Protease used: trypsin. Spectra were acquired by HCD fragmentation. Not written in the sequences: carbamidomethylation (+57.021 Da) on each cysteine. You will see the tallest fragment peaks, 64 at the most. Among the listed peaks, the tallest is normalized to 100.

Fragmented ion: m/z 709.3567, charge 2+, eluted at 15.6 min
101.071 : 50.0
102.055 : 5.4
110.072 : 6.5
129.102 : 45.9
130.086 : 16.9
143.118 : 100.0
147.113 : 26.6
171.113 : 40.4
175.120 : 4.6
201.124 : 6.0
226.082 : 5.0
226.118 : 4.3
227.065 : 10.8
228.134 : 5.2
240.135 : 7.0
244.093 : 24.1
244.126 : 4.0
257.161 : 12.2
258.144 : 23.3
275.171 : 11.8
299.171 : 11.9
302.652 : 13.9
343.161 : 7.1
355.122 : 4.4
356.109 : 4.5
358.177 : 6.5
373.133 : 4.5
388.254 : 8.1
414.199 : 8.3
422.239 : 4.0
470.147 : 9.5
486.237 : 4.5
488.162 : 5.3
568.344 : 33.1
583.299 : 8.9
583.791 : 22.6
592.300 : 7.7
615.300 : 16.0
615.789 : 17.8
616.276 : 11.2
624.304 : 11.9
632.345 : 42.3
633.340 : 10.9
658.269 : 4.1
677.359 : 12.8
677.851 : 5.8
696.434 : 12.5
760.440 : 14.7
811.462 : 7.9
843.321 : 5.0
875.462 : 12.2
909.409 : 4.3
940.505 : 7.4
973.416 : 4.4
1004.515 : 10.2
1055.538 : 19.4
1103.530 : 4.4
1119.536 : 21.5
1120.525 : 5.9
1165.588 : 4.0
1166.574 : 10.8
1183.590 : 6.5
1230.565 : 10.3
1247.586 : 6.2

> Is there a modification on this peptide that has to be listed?
Yes, the peptide is modified: oxidation on M9.

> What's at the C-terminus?
Lysine, i.e. K.

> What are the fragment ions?
147.113 (y1), 275.171 (y2), 388.254 (y3), 632.345 (y5), 760.440 (y6), 875.462 (y7), 1004.515 (y8), 1119.536 (y9), 1247.586 (y10), 624.304 (y10²⁺), 171.113 (b2), 299.171 (b3), 414.199 (b4), 658.269 (b6), 129.102 (y1-H2O), 130.086 (y1-NH3), 257.161 (y2-H2O), 258.144 (y2-NH3), 568.344 (y5-CH4SO), 811.462 (y7-CH4SO), 940.505 (y8-CH4SO), 1055.538 (y9-CH4SO), 1183.590 (y10-CH4SO), 1230.565 (y10-NH3), 592.300 (y10-CH4SO²⁺), 615.300 (y10-H2O²⁺), 615.789 (y10-NH3²⁺), 143.118 (a2), 228.134 (VQ internal), 244.093 (QD internal), 343.161 (VQD internal), 355.122 (QDE-H2O internal), 358.177 (PM(ox)I internal), 373.133 (QDE internal), 486.237 (PM(ox)IQ internal), 488.162 (QDED internal), 101.071 (imm Q), 102.055 (imm E)

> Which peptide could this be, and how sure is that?
AVQDEDKPM(ox)IQK
Confidence in the match: 0.99

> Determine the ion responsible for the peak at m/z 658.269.
The identity of the m/z 658.269 peak is b6: the first 6 residues (AVQDED), charge 1+.

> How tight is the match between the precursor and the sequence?
The mass error is +4.9 ppm, as the calculated m/z is 709.3532.

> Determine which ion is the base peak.
m/z 143.118 is assigned as a2, that is, the first 2 residues (AV), charge 1+, minus CO.